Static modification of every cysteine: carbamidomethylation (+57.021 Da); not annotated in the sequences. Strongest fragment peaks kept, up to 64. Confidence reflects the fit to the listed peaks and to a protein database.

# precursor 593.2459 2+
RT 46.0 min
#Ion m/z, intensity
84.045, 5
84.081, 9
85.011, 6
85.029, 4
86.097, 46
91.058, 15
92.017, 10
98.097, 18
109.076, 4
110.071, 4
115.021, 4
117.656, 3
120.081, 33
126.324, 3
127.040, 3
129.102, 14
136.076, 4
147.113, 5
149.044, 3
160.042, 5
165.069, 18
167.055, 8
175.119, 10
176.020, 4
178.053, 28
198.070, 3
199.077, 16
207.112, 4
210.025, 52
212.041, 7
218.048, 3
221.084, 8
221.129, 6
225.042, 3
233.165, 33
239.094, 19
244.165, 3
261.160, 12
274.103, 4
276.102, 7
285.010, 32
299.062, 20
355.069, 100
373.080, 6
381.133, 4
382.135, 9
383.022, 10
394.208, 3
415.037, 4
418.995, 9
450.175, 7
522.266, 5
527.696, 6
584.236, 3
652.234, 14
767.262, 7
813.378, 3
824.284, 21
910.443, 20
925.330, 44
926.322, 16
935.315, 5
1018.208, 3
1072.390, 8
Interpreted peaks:
L/I immonium 86.097
F immonium 120.081
y1 175.119
a2 233.165
b2 261.160
internal-TGD 274.103
y3 450.175
y9-18^2 527.696
prec-18^2 584.236
y5 652.234
y6 767.262
y7 824.284
y8 925.330
y9 1072.390
Best candidate: IFTGDSDCDR
Confidence: 99%
Modified residues: only the fixed ones
Theoretical neutral mass: 1184.4768 Da
Error: +0.4 ppm
Explained intensity: 31%
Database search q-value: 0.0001
Source protein: Phosrestin-2 (Arr1, P15372)
Protein's organism: Drosophila melanogaster
Order taken from the database: S6-D7, C8-D9

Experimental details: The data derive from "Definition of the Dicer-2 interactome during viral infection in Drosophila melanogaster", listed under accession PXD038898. The analysed material came from Drosophila melanogaster. Experimental condition: material: whole adult flies; extract: anti-GFP immunoprecipitate. The digest was prepared with trypsin. The data come from Q Exactive.